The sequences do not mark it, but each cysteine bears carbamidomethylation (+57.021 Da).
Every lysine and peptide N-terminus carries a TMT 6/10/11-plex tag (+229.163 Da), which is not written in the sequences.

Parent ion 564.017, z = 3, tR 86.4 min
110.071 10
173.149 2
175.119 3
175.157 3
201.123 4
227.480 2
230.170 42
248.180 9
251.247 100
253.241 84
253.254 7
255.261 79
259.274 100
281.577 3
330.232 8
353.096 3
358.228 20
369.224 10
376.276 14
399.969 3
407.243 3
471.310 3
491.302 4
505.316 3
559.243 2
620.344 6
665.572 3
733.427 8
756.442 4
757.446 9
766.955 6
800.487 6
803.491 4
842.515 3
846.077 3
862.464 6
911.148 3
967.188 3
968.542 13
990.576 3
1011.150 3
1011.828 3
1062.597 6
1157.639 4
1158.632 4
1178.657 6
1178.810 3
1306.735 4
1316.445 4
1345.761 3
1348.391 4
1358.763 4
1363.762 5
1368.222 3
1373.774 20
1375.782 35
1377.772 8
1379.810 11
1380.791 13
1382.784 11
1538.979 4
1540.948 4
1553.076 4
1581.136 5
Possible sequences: {"QLKEIEDK": 0.90}
Modifications: only the fixed ones
Formula: C67[13C]12H135N14[15N]3O22
Matched intensity: 15%
Bonds covered: 7 of 7
Observed mass: 1689.029 Da
Stretches of unproven order: none
Explained peaks:
110.071 10 unknown
173.149 2 unknown
175.119 3 unknown
175.157 3 unknown
201.123 4 unknown
227.480 2 unknown
230.170 42 tag ion
248.180 9 unknown
251.247 100 unknown
253.241 84 unknown
253.254 7 unknown
255.261 79 unknown
259.274 100 unknown
281.577 3 unknown
330.232 8 a1
353.096 3 unknown
358.228 20 b1
369.224 10 unknown
376.276 14 y1
399.969 3 unknown
407.243 3 unknown
471.310 3 b2
491.302 4 y2
505.316 3 unknown
559.243 2 unknown
620.344 6 y3
665.572 3 unknown
733.427 8 y4
756.442 4 unknown
757.446 9 unknown
766.955 6 unknown
800.487 6 unknown
803.491 4 unknown
842.515 3 unknown
846.077 3 unknown
862.464 6 y5
911.148 3 unknown
967.188 3 unknown
968.542 13 unknown
990.576 3 unknown
1011.150 3 unknown
1011.828 3 unknown
1062.597 6 unknown
1157.639 4 unknown
1158.632 4 unknown
1178.657 6 unknown
1178.810 3 unknown
1306.735 4 unknown
1316.445 4 unknown
1345.761 3 unknown
1348.391 4 unknown
1358.763 4 unknown
1363.762 5 unknown
1368.222 3 unknown
1373.774 20 unknown
1375.782 35 unknown
1377.772 8 unknown
1379.810 11 unknown
1380.791 13 unknown
1382.784 11 unknown
1538.979 4 unknown
1540.948 4 unknown
1553.076 4 unknown
1581.136 5 unknown

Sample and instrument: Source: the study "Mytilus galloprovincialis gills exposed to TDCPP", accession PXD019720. The sample was prepared from Mytilus galloprovincialis. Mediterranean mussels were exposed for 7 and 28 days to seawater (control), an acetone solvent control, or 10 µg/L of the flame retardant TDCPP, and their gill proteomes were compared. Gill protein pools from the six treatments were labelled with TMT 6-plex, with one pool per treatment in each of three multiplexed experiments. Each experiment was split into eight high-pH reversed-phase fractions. Peptides were generated by digestion with trypsin. Tandem mass spectra were obtained on LTQ Orbitrap Elite.